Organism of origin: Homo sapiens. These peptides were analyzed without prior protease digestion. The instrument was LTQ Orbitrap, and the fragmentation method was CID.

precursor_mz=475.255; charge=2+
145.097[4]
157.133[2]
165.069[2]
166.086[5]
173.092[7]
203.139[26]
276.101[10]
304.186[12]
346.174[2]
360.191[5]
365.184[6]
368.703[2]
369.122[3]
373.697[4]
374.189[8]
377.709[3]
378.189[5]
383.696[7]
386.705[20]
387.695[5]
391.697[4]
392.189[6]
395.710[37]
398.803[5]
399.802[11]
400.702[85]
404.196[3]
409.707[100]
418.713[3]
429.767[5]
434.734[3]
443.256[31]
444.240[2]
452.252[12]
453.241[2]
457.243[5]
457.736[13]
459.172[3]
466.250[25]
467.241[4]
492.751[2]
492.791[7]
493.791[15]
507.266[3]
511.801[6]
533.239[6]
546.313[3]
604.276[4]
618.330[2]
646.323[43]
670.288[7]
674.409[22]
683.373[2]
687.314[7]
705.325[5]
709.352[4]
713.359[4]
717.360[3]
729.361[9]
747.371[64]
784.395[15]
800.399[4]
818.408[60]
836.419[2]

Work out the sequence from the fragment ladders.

The precursor ion at m/z 475.255 carries charge 2+, so its neutral mass is 948.495 Da.

With water plus a proton (19.018) as the starting point, the y ladder from the C-terminus reads:
y2 203.139: +184.121 = tentatively A + L/I, order unknown
y3 304.186: +101.047 = T
y5 546.313: +242.127 = tentatively E + L/I, or K + N, order unknown
y6 674.409: +128.096 = K
From: last y ion; to: whole peptide (MH+); difference: 275.09 = tentatively M(+15.99) + Q, order unknown

b-ion ladder, read starting at the N-terminus, from a single proton (1.007):
b2 276.101: +275.094 = tentatively M(+15.99) + Q, order unknown
b3 404.196: +128.095 = K
b4 533.239: +129.043 = E
b5 646.323: +113.084 = L/I
b6 747.371: +101.048 = T
b7 818.408: +71.037 = A
Gap from the last b ion to MH+ - H2O: 113.08 = L/I

So far the sequence reads [275.094 Da]KELTAL, with masses in place of the unread parts. I and L are not distinguished.

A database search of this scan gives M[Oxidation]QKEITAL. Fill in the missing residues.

M[Oxidation]Q accounts for the 275.094 gap (calc. 275.094).
The peptide's calculated mass is 948.495 Da.

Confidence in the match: 0.99
Peak identities:
203.139: y2
304.186: y3
546.313: y5
674.409: y6
276.101: b2
404.196: b3
533.239: b4
646.323: b5
747.371: b6
374.189: b6^2+
818.408: b7
409.707: b7^2+
683.373: b6-CH4SO
729.361: b6-H2O
365.184: b6-H2O^2+
800.399: b7-H2O
400.702: b7-H2O^2+
618.330: a5
443.256: prec-CH4SO^2+
466.250: prec-H2O^2+
145.097: internal TA-CO
173.092: internal TA